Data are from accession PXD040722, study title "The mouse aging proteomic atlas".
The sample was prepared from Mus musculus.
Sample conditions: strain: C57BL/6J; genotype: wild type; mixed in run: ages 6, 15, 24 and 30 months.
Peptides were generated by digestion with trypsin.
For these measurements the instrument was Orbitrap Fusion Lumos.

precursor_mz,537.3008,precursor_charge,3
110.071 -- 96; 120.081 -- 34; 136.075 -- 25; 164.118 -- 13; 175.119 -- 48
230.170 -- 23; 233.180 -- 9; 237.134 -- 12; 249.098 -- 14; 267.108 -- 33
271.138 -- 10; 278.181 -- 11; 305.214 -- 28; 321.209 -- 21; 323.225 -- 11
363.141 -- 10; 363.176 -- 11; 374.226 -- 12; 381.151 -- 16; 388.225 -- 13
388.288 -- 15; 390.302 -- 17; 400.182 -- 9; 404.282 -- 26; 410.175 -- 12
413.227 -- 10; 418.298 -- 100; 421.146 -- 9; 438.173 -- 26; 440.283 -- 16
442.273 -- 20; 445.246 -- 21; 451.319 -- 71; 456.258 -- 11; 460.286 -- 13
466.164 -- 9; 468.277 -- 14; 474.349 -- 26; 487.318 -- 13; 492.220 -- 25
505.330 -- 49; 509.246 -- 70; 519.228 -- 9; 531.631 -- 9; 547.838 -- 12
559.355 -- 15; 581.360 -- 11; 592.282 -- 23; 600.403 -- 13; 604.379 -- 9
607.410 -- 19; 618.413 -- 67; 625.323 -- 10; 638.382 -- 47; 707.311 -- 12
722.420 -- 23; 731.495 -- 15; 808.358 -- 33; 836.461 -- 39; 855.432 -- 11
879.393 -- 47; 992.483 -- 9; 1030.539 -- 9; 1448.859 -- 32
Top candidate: [+304.2071]-LSIIATDH[+15.9949]TYR (confidence 70%) / something unlisted (confidence 30%)
Marked peaks:
  110.071 immonium H
  136.075 immonium Y
  175.119 y1+
  305.214 intact tag
  390.302 a1+
  418.298 b1+
  487.318 b2-H2O+
  505.330 b2+
  592.282 y4+
  600.403 b3-H2O+
  618.413 b3+
  707.311 y5+
  731.495 b4+
  808.358 y6+
  879.393 y7+
  992.483 y8+